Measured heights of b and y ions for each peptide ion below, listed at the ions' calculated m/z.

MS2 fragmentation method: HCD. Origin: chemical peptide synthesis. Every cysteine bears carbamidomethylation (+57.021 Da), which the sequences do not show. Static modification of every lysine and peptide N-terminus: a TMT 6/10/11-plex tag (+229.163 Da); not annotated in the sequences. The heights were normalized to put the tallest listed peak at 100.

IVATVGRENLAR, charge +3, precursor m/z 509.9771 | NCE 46
175.119=100 y1 / 442.323=67 b2 /
513.360=65 b3 / 343.254=63 b1 /
614.407=33 b4 / 585.346=26 b9++ /
473.283=23 y4 / 602.326=20 y5 /
246.156=15 y2 / 593.339=10 y11++ /
359.240=9 y3 / 1169.684=9 b9 /
463.803=8 b7++ / 543.804=5 y10++ /
528.324=4 b8++ / 770.497=4 b6 /
457.762=3 y8++ / 641.888=3 b10++ /
677.406=3 b11++ / 758.427=3 y6 /
815.448=3 y7 / 1015.564=3 y9 /
408.228=2 y7++ / 914.517=2 y8 /
1086.601=2 y10 / 379.717=1 y6++

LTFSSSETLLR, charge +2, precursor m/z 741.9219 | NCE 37
175.119=100 y1 / 1140.589=74 y10 /
1082.557=54 b8 / 981.509=43 b7 /
343.254=39 b1 / 1039.542=38 y9 /
1308.725=35 b10 / 444.302=26 b2 /
502.335=26 y4 / 892.473=23 y8 /
765.434=19 b5 / 1195.641=19 b9 /
852.466=17 b6 / 591.370=15 b3 /
678.402=15 b4 / 805.441=14 y7 /
718.409=6 y6 / 288.203=5 y2 /
401.287=5 y3

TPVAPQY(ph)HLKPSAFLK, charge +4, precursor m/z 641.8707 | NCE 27
558.644=100 b10+++ / 656.369=60 y12+++ /
598.376=34 b4 / 624.908=31 y7++ /
891.550=27 y6 / 658.834=16 b9++ /
602.292=15 b8++ / 681.450=15 y8++ /
643.685=11 b13+++ / 749.979=10 y9++ /
680.048=9 y13+++ / 745.422=9 y15+++ /
692.708=8 b14+++ / 376.276=7 y1 /
500.322=7 y9+++ / 636.428=7 y3 /
331.218=6 b1 / 446.279=6 y6++ /
527.339=6 b3 / 489.360=5 y2 /
730.402=5 b15+++ / 871.494=5 y10++ /
581.332=4 y10+++ / 620.006=4 b12+++ /
837.463=4 b10++ / 590.995=3 b11+++ /
823.488=3 b6 / 984.050=3 y12++ /
707.465=2 y4 / 794.497=2 y5 /
935.523=2 y11++ / 1066.517=2 b7

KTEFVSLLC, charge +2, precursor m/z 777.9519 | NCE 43
482.797=100 b4++ / 575.847=70 b6++ /
532.331=68 b5++ / 179.048=67 y1 /
817.518=16 b3 / 964.587=15 b4 /
587.428=14 b1 / 292.133=13 y2 /
1063.655=9 b5 / 1150.687=9 b6 /
632.389=5 b7++ / 688.476=4 b2 /
1263.771=1 b7

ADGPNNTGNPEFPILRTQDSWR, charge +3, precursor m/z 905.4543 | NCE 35
448.230=100 y3 / 416.234=86 b2 /
1150.064=53 y20++ / 1070.506=42 b9 /
709.881=41 y11++ / 175.119=37 y1 /
1134.066=31 b19++ / 301.207=19 b1 /
899.442=17 b7 / 473.256=15 b3 /
684.351=15 b5 / 798.394=15 b6 /
822.928=12 y13++ / 956.464=12 b8 /
1296.602=12 b11 / 792.363=10 y6 /
1121.554=8 y19++ / 1270.622=8 b21++ /
361.198=7 y2 / 636.346=7 y10++ /
908.460=5 y15++ / 958.984=5 y16++ /
1016.006=5 y17++ / 1207.578=5 y21++ /
563.257=3 y4 / 691.316=3 y5 /
962.000=3 b16++ / 1418.754=3 y11 /
1443.670=3 b12 / 531.278=2 y8++ /
1073.027=2 y18++ / 1076.553=2 b18++ /
1177.582=2 b20++

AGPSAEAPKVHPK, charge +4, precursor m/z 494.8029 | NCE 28
473.328=100 y2 / 501.961=64 b11+++ /
582.387=42 y6++ / 412.273=34 y7+++ /
683.908=34 b10++ / 237.168=27 y2++ /
376.276=26 y1 / 742.393=26 b6 /
388.594=17 y6+++ / 752.438=15 b11++ /
613.351=14 b5 / 634.374=14 b9++ /
813.430=10 b7 / 617.905=8 y7++ /
305.697=7 y3++ / 542.314=7 b4 /
682.427=6 y8++ / 540.328=5 y11+++ /
559.335=4 y12+++ / 610.387=4 y3 /
358.229=3 b2 / 301.207=2 b1 /
533.860=2 y5++

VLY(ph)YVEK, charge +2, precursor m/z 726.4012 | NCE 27
329.239=100 b1 / 376.276=57 y1 /
442.323=28 b2 / 1123.564=28 y6 /
505.318=19 y2 / 1076.527=13 b6 /
767.450=12 y4 / 685.352=11 b3 /
604.387=10 y3 / 1010.480=10 y5 /
947.484=8 b5 / 848.416=5 b4 /
562.286=3 y6++

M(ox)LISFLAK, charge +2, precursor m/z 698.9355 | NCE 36
794.497=100 y5 / 447.313=63 y2 /
376.276=59 y1 / 560.397=45 y3 /
707.465=42 y4 / 907.581=42 y6 /
377.206=39 b1 / 1020.665=36 y7 /
490.290=27 b2 / 603.374=21 b3 /
690.406=13 b4 / 950.558=8 b6 /
837.474=7 b5

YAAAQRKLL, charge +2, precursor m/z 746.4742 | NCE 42
393.234=100 b1 / 535.308=66 b3 /
464.271=63 b2 / 1099.715=49 y8 /
606.345=46 b4 / 734.403=36 b5 /
602.444=35 y3 / 890.505=28 b6 /
624.385=26 b7++ / 1028.678=25 y7 /
445.756=18 b6++ / 957.641=16 y6 /
680.927=9 b8++

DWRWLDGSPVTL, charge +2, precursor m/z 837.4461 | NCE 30
551.288=100 b6++ / 721.375=65 b10++ /
771.899=50 b11++ / 345.197=27 b1 /
233.150=23 y2 / 623.314=22 b8++ /
671.841=20 b9++ / 429.271=17 y4 /
1245.621=12 b8 / 1329.695=10 y11 /
1101.568=9 b6 / 579.798=4 b7++ /
687.378=4 b3 / 1441.743=4 b10 /
986.541=3 b5 / 132.102=2 y1 /
516.303=2 y5 / 573.324=2 y6 /
873.457=2 b4 / 987.515=2 y9 /
1158.589=2 b7

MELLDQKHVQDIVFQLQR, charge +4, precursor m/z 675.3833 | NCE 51
490.253=100 b2 / 603.337=59 b3 /
175.119=41 y1 / 831.448=38 b5 /
361.211=33 b1 / 658.886=30 b7++ /
691.389=17 y5 / 716.421=14 b4 /
416.262=10 y3 / 790.457=10 y6 /
303.178=9 y2 / 544.320=9 y4 /
903.541=9 y7 / 959.507=6 b6 /
599.331=4 b11+++ / 727.416=4 b8++ /
485.279=3 b8+++ / 1018.568=3 y8 /
1146.627=1 y9

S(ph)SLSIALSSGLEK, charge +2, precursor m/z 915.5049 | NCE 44
376.276=100 y1 / 505.318=37 y2 /
849.488=28 y6 / 397.169=24 b1 /
762.456=23 y5 / 675.424=22 y4 /
1033.609=16 y8 / 618.402=12 y3 /
597.285=8 b3 / 484.201=7 b2 /
1233.725=5 y10 / 868.438=4 b6 /
1146.693=4 y9

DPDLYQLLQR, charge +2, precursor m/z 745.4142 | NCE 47
557.277=100 b3 / 345.197=83 b1 /
670.361=54 b4 / 175.119=46 y1 /
833.424=22 b5 / 933.552=18 y7 /
1145.631=15 y9 / 961.483=10 b6 /
303.178=9 y2 / 416.262=7 y3 /
529.346=7 y4 / 442.250=4 b2 /
657.404=4 y5 / 820.468=4 y6 /
1048.579=2 y8

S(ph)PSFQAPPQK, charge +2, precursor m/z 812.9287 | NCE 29
698.440=100 y4 / 397.169=55 b1 /
1228.689=33 y9 / 927.417=28 b6 /
769.477=25 y5 / 376.276=20 y1 /
601.387=15 y3 / 856.380=14 b5 /
897.536=7 y6 / 1044.604=7 y7 /
504.334=4 y2